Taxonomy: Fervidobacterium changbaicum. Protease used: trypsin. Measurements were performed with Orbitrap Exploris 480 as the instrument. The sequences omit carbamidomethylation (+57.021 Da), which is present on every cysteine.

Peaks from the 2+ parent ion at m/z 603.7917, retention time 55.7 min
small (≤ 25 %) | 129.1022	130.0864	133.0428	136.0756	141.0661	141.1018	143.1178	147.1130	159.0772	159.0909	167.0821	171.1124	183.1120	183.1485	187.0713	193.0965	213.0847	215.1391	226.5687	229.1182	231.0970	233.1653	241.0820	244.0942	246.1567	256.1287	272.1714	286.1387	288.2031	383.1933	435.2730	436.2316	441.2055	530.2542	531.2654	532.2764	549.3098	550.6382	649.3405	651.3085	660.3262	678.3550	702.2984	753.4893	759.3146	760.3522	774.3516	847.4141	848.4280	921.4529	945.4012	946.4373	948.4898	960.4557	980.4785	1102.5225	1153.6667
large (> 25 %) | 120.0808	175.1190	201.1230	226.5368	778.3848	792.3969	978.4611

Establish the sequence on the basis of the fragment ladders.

Precursor m/z = 603.7917, charge = 2+, neutral mass = 1205.569 Da.

y series | from C-terminus | start H2O + H+ (19.018):
y1 175.1190: +156.1012 = R
y2 288.2031: +113.0841 = L/I
y3 435.2730: +147.0699 = F
y4 549.3098: +114.0368 = N
y5 678.3550: +129.0452 = E
y6 792.3969: +114.0419 = N
y7 921.4529: +129.0560 = E
y8 978.4611: +57.0082 = G
Gap from the last y ion to MH+: 228.12 = a gap consistent with D + L/I, or E + V

b-ion series, N-terminus onward, starting at 1.007 (a proton):
b2 229.1182: +228.1109 = a gap consistent with D + L/I, or E + V, or M + P
b3 286.1387: +57.0205 = G

From these steps alone: (228.1109 Da)GENENFLR. Leu and Ile weigh the same, so both are written L.

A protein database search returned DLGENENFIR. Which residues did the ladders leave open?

DL weighs 228.111, for the gap of 228.1109.
The peptide's calculated mass is 1205.568 Da.

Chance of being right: 0.99
Peak identities: a2 (201.1230), y8 (978.4611), F immonium (120.0808), y1 (175.1190), y6 (792.3969), b2 (229.1182), internal-LG-CO (143.1178), y7 (921.4529), y5 (678.3550), internal-GE (187.0713), b3 (286.1387), y4 (549.3098), internal-LG (171.1124), y3 (435.2730), y8-H2O (960.4557), internal-EN (244.0942), internal-GE-CO (159.0772), y2 (288.2031)